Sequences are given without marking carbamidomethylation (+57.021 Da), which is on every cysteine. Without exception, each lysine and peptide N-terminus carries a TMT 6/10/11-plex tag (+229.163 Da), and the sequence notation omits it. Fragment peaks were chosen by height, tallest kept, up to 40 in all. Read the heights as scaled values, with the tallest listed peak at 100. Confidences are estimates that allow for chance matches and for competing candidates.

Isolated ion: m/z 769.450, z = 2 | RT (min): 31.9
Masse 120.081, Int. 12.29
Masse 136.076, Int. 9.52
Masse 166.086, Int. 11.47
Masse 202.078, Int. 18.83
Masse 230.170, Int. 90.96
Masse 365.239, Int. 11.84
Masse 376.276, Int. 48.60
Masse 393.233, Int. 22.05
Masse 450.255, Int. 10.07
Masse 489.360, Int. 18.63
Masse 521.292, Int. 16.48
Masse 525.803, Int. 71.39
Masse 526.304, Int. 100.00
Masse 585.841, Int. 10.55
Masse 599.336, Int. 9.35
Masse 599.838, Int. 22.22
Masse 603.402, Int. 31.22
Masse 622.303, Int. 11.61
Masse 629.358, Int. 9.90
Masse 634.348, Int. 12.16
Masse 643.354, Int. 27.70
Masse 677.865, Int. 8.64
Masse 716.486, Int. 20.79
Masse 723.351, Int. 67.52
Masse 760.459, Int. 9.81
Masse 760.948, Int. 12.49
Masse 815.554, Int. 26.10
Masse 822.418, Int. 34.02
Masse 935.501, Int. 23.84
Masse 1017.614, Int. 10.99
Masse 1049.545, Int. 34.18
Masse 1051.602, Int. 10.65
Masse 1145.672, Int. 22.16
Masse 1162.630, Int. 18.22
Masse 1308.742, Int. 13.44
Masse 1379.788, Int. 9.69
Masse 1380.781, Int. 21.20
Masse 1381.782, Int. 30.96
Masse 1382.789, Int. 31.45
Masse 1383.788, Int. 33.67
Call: YGASN(+0.98)VINIK - 99%
Formula: C64[13C]8H118N14[15N]2O20
Calculated mass: 1536.8917 Da
Intensity explained: 51%
Measured neutral mass: 1536.885 Da
Ions assigned:
  136.076 immonium Y
  230.170 cleaved tag
  365.239 a1
  376.276 y1
  393.233 b1
  450.255 b2
  489.360 y2
  521.292 b3
  603.402 y3
  716.486 y4
  723.351 b5
  815.554 y5
  822.418 b6
  935.501 b7
  1017.614 y7
  1049.545 b8
  1145.672 y9
  1162.630 b9

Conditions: Sample from Chryseobacterium sp. P567. The sample: strain: WX1; material: cells; time: 24 h; medium: doxycycline degradation medium. The peptides result from digestion with trypsin. Setup: Orbitrap Exploris 480, HCD.